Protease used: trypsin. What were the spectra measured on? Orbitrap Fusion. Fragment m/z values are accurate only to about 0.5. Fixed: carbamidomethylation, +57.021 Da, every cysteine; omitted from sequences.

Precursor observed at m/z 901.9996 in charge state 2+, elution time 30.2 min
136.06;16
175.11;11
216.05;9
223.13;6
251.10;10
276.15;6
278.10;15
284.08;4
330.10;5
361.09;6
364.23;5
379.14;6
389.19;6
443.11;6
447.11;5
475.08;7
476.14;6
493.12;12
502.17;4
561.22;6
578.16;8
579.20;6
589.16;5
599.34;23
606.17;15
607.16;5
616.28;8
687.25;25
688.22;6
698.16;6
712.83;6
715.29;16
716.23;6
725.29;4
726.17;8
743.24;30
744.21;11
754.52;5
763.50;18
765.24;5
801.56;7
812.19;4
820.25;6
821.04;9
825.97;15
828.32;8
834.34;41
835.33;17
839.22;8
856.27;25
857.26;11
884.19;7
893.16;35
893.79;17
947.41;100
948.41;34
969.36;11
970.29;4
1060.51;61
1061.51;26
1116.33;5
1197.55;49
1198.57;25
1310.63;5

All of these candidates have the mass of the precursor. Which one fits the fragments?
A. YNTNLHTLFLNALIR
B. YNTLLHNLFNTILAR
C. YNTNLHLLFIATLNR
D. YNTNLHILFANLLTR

Option D.

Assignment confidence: 99%
Fragment annotation: 947.41 y8, 1060.51 y9, 1197.55 y10, 834.34 y7, 893.16 p-18^2, 948.41 y8 M+1, 743.24 b6, 1061.51 y9 M+1, 1198.57 y10 M+1, 856.27 b7, 687.25 y6, 599.34 y10^2, 763.50 y13^2, 835.33 y7 M+1, 715.29 a6, 278.10 b2, 606.17 b5, 493.12 b4, 744.21 b6 M+1, 969.36 b8, 175.11 y1, 857.26 b7 M+1, 726.17 b6-17, 828.32 a7, 839.22 b7-17, 616.28 y5, 578.16 a5, 475.08 b4-18, 389.19 y3, 712.83 y12^2, 379.14 b3, 276.15 y2, 820.25 y14^2, 688.22 y6 M+1, 361.09 b3-18, 607.16 b5 M+1, 1116.33 b9, 589.16 b5-17, 1310.63 y11, 502.17 y4, 970.29 b8 M+1, 725.29 b6-18